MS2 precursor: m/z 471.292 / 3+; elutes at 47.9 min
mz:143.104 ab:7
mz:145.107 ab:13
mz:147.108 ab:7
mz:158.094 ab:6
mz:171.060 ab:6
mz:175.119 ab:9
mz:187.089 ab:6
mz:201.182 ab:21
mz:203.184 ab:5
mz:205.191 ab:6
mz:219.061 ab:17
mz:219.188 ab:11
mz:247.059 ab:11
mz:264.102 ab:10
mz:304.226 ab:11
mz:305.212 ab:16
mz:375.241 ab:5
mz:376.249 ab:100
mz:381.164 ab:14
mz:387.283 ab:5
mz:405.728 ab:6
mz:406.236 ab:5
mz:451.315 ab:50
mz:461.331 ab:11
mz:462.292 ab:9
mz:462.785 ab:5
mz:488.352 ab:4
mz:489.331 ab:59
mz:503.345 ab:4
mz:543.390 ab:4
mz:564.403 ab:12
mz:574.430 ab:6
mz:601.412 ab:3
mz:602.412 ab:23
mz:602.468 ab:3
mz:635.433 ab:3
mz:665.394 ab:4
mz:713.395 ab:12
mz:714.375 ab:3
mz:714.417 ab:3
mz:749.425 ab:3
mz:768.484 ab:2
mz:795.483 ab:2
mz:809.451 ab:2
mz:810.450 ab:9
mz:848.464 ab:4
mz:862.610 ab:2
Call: [iTRAQ8plex]-AILPC[Methylthio]IK[iTRAQ8plex] [45%]; else [iTRAQ8plex]-AIIPC[Methylthio]IK[iTRAQ8plex] [45%]
The sequence fits with Ile and with Leu.
Peak assignments, taking the likeliest candidate: 305.212 (cleaved tag), 376.249 (b1+), 405.728 (y4++), 451.315 (y1+), 461.331 (a2+), 489.331 (b2+), 564.403 (y2+), 602.412 (b3+), 713.395 (y3+), 810.450 (y4+), 848.464 (b5+)

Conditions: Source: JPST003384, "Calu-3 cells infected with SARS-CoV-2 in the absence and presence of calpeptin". Biological source: Homo sapiens. Cleaved with trypsin. The peptides were measured on TripleTOF 5600.